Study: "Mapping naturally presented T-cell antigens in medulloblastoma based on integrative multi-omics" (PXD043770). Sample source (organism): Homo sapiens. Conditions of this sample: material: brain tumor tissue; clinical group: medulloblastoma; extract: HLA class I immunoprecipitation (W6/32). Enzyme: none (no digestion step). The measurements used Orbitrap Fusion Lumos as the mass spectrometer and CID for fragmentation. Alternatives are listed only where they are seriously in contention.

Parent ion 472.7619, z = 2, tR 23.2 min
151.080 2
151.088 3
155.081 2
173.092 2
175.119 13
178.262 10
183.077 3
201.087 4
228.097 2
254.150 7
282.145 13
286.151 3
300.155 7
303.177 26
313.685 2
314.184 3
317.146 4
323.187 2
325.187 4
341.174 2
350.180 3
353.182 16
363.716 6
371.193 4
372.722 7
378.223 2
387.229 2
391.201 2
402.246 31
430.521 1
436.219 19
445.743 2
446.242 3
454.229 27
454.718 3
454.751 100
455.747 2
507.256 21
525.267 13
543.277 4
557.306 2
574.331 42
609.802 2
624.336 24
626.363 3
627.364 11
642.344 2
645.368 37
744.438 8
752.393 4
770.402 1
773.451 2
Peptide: EAVATAVQR
Confidence: 99%
Runners-up: -
PTMs: none
Formula: C39H69N13O14
Error: +0.6 ppm
Share of listed intensity explained: 61%
Bond coverage: 6 of 8
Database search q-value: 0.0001
Measured neutral mass: 943.509 Da
Order not shown by the fragments: E1-A2, T5-A6
Assigned peaks:
173.092 → a2
175.119 → y1
183.077 → b2-H2O
201.087 → b2
282.145 → b3-H2O
286.151 → y2-NH3
300.155 → b3
303.177 → y2
314.184 → y6-H2O²⁺
323.187 → y6²⁺
353.182 → b4-H2O
363.716 → y7-H2O²⁺
371.193 → b4
372.722 → y7²⁺
402.246 → y3
454.229 → b5-H2O
525.267 → b6-H2O
543.277 → b6
557.306 → y5-NH3
574.331 → y5
624.336 → b7-H2O
627.364 → y6-H2O
642.344 → b7
645.368 → y6
744.438 → y7
752.393 → b8-H2O
770.402 → b8